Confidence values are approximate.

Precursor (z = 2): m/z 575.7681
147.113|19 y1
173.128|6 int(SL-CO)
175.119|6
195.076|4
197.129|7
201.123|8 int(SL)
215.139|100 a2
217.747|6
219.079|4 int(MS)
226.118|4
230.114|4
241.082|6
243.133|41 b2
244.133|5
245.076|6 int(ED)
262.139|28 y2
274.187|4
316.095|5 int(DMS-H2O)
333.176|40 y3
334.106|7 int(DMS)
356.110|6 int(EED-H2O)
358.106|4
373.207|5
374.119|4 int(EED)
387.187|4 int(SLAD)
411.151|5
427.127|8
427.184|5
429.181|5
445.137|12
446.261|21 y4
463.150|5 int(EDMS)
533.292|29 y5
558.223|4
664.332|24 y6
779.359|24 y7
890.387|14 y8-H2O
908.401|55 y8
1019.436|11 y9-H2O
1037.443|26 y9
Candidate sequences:
- LEEDMSLADK - 99%
Chemical formula: C47H79N11O20S; Theoretical neutral mass: 1149.5224 Da; Mass error: -0.6 ppm; Explained intensity: 84%; Bonds covered: 9 of 9; Protein: Protein AHNAK2 (AHNAK2, Q8IVF2); Location: 1475-1484; Organism: Homo sapiens; Observed mass: 1149.522 Da; Stretches of unproven order: none

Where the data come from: The sample was prepared from Homo sapiens. Sample details: material: cells; extract: streptavidin pull-down of biotinylated proteins. The peptides result from digestion with trypsin. Note that the instrument was Q Exactive HF. Charge deconvolution was applied to those fragments whose charge was readable.